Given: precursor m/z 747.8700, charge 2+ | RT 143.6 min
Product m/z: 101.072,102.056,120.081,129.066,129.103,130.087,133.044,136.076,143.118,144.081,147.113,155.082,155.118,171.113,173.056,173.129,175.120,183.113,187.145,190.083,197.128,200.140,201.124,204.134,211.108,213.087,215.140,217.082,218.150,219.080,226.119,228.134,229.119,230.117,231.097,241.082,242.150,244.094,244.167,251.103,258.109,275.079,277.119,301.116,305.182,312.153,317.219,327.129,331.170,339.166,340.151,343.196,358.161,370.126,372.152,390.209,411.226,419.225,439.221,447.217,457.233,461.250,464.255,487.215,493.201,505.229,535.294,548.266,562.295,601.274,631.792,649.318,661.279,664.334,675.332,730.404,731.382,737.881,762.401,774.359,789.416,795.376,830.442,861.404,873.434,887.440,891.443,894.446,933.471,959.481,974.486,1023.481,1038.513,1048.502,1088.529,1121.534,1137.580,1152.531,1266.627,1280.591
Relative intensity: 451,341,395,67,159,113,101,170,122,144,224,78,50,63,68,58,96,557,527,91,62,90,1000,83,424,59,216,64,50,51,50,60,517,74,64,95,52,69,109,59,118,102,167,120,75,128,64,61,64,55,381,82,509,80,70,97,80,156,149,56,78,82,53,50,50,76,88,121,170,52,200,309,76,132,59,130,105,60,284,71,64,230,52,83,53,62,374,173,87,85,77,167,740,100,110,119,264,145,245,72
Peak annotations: y(1) at 147.11; y(2) at 218.15; y(3) at 305.18; y(4) at 419.23; y(5) at 548.27; y(6) at 649.32; y(7) at 762.40; y(8) at 891.44; y(9) at 1038.51; y(10) at 1137.58; y(11) at 1266.63; b(2) at 229.12; b(3) at 358.16; b(4) at 457.23; y(1)-H2O at 129.10; y(1)-NH3 at 130.09; y(2)-H2O at 200.14; y(8)-H2O at 873.43; b(2)-H2O at 211.11; b(3)-H2O at 340.15; b(4)-H2O at 439.22; a(1) at 102.06; a(2) at 201.12; int(IT-CO) at 187.15; int(IT-H2O) at 197.13; int(TE-H2O) at 213.09; int(IT) at 215.14; int(TE) at 231.10; int(EN) at 244.09; int(FE) at 277.12; int(Q[Deamidated]VFE) at 505.23; immonium F at 120.08
Match: EVQ[Deamidated]VFEITENSAK
P(correct): 99%
Mods: deamidation on Q3
Elemental formula: C65H103N15O25
Mass error: +0.3 ppm
Share of listed intensity explained: 54%
Cleavages seen: 11 of 12
Protein: Collagen alpha-3(VI) chain (COL6A3, P12111)
Protein positions: 2994-3006
Species: Homo sapiens
Precursor neutral mass: 1493.725 Da

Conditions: Organism(s): Homo sapiens. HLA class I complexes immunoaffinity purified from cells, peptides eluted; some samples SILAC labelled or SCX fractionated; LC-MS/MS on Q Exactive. The sample: material: cells; extract: HLA class I bound peptides (immunoprecipitation); fraction: SCX fraction 1. Fragmented using HCD.